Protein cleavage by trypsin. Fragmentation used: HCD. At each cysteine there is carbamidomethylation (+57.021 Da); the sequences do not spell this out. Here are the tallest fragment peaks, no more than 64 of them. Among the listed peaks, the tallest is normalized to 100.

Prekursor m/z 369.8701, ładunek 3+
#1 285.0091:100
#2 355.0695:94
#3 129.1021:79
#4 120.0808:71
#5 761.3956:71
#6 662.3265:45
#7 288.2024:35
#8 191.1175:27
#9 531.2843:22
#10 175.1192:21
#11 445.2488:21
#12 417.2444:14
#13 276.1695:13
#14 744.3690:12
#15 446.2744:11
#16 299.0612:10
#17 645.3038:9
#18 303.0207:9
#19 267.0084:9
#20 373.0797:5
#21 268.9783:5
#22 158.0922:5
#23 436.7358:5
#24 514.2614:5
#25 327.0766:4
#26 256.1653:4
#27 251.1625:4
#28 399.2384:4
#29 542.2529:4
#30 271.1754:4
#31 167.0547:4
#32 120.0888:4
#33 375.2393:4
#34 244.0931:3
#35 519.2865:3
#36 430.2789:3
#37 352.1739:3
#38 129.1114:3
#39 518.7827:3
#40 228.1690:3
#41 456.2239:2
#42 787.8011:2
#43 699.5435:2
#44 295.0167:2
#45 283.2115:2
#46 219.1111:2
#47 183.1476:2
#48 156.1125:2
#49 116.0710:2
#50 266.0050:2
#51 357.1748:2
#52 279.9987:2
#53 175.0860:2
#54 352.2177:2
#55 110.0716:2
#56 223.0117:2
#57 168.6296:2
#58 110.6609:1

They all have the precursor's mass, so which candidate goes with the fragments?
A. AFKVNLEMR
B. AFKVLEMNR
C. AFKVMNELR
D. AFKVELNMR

Option C: AFKVMNELR.

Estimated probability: 0.99
Matched peaks:
120.0808 → imm F
158.0922 → y1-17
175.1192 → y1
191.1175 → a2
219.1111 → b2
228.1690 → int. KV
244.0931 → int. NE
271.1754 → y2-17
276.1695 → int. FK
288.2024 → y2
357.1748 → int. NEL
375.2393 → int. FKV
399.2384 → y3-18
417.2444 → y3
436.7358 → y7-17(2+)
445.2488 → y7(2+)
446.2744 → b4
514.2614 → y4-17
518.7827 → y8(2+)
519.2865 → y8(2+) iso1
531.2843 → y4
645.3038 → y5-17
662.3265 → y5
744.3690 → y6-17
761.3956 → y6